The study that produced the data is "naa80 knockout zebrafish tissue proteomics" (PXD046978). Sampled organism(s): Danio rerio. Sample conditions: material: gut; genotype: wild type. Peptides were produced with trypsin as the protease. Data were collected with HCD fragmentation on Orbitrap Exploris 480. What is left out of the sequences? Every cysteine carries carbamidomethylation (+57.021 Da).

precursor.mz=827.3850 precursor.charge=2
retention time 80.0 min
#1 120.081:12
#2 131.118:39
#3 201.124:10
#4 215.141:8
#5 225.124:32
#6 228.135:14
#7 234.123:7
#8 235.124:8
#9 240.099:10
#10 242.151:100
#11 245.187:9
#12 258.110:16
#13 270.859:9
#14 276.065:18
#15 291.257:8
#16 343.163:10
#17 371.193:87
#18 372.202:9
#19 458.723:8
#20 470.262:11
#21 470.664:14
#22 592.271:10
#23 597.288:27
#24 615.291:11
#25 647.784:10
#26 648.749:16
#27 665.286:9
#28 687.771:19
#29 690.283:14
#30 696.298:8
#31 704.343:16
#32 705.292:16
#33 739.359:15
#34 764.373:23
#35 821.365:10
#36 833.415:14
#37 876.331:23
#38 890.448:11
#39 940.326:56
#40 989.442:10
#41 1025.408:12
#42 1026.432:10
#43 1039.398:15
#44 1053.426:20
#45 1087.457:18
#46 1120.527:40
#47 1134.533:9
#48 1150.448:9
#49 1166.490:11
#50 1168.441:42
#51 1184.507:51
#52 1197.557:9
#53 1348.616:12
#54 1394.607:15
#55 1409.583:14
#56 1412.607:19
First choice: LQEVPHEGPM(ox)CDLL - 50%; IQEVPHEGPM(ox)CDLL - 50%
The sequence fits with Ile and with Leu.
Measured neutral mass: 1652.755 Da
Explained peaks (best match):
ion	m/z
y2 +LL	245.187
y7	821.365
y9 +HE	1087.457
y10 +P	1184.507
y12 +EV	1412.607
b2 +LQ	242.151
b3 +E	371.193
b4 +V	470.262
b7 +PHE	833.415
b8 +G	890.448
b10 +PM(ox)	1134.533
b11^2 +C	647.784
b12 +D	1409.583
b12^2	705.292
y10-H2O	1166.490
y12-CH4SO	1348.616
y12-H2O	1394.607
b2-NH3	225.124
b12-H2O^2	696.298
QE-H2O internal	240.099
QE internal	258.110
CD internal	276.065